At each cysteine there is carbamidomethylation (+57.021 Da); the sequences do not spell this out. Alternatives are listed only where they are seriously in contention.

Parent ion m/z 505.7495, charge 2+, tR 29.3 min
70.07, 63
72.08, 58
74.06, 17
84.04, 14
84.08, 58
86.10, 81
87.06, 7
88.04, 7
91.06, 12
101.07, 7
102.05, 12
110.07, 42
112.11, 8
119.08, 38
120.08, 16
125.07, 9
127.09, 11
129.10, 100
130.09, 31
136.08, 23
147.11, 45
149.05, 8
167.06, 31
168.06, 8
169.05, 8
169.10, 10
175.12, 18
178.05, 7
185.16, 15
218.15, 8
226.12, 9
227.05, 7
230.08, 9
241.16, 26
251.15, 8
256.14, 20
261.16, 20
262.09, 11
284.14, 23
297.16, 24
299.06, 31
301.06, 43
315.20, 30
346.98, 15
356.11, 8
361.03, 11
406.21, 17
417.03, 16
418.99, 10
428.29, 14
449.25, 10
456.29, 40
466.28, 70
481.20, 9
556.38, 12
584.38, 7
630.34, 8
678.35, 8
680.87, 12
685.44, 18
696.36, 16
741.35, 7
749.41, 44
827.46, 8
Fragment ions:
466.28: y4
70.07: imm(P)
749.41: y6
175.12: y1
74.06: a1
262.09: b2
449.25: y4-NH3
Candidates:
#1 TCPWPPPR [toss-up, 40%]
Observed mass: 1009.484 Da

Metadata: This one is from Homo sapiens. Conditions of this sample: material: aortic valve leaflet; extract: 4 M guanidine hydrochloride extract (core matrisome), deglycosylated. Protein cleavage by trypsin. Spectra were acquired by HCD fragmentation; the instrument was Q Exactive HF.